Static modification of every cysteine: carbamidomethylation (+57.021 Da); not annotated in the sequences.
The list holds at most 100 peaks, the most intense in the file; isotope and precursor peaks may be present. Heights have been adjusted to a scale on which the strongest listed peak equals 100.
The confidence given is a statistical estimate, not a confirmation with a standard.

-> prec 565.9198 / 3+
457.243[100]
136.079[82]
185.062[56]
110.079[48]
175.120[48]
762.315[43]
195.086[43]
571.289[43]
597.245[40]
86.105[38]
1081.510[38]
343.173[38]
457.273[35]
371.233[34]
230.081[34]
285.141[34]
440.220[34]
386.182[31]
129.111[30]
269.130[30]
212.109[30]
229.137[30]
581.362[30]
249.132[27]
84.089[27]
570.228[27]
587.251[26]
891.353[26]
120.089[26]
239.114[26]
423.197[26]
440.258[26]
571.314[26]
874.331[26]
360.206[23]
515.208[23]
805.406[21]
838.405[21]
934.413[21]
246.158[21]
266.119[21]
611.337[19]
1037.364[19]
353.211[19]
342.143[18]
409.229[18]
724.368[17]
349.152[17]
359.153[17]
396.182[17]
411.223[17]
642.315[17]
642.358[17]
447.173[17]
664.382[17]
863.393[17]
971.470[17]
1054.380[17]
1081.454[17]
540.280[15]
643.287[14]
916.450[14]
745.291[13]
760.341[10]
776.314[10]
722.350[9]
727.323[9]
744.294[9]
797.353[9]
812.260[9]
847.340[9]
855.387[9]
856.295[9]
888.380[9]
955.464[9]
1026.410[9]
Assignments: 175.120 is y1+ | 246.158 is y2+ | 360.206 is y3+ | 457.243 is y4+ | 229.137 is y4++ | 571.289 is y5+ | 642.315 is y6+ | 805.406 is y7+ | 934.413 is y8+ | 1081.510 is y9+ | 230.081 is b2+ | 762.315 is b6+ | 891.353 is b7+ | 343.173 is y3-NH3+ | 440.220 is y4-NH3+ | 916.450 is y8-H2O+ | 597.245 is b5-H2O+ | 744.294 is b6-H2O+ | 745.291 is b6-NH3+ | 874.331 is b7-NH3+ | 1037.364 is b8-NH3+ | 349.152 is a3+ | 386.182 is int(FTH) | 129.111 is imm. R | 136.079 is imm. Y
Best match: DNFTHFEYANPNAR (almost certain)
PTMs: none
Calculated mass: 1694.7437 Da
Mass error: -3.6 ppm
Bonds covered: 10 of 13
Residues the ladder does not order: D1-N2, F3-H5

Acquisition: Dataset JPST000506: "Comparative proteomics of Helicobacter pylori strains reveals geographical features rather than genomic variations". Experimental condition: organism: Helicobacter pylori. Protein cleavage by trypsin.